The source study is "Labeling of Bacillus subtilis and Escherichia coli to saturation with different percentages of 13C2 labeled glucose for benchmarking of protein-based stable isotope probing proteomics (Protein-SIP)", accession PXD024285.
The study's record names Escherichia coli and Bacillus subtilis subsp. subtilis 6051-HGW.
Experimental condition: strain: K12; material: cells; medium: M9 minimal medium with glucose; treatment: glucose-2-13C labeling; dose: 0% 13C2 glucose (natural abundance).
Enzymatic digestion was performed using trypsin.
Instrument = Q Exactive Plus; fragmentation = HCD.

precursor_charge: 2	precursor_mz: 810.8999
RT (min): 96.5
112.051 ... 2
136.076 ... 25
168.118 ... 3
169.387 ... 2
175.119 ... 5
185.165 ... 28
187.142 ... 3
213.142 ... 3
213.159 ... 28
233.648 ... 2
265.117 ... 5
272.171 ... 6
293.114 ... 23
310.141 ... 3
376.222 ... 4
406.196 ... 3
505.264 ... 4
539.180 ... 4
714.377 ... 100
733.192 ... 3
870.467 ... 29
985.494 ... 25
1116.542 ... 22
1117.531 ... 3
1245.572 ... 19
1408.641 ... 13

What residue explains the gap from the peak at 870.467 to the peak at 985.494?
Subtraction gives 115.027, which matches the residue mass of aspartate (D) (115.027).

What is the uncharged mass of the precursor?
First m/z − 1.00728, then × 2: 1619.785 Da.

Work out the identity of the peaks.
175.119	y1 +R
714.377	y6
870.467	y8 +GV
985.494	y9 +D
1116.542	y10 +M
1245.572	y11 +E
1408.641	y12 +Y
213.159	b2 +VL
376.222	b3 +Y
505.264	b4 +E
185.165	a2
265.117	int YE-CO
293.114	int YE
406.196	int LYE
539.180	int YEMD
136.076	Y immonium

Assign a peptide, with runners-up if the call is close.
VLYEMDGVPEELAR - very strong

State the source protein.
Large ribosomal subunit protein uL16 (rplP, P0ADY9, Escherichia coli), residues 101 to 114.

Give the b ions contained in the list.
b2, b3 and b4.

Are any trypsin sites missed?
None were missed.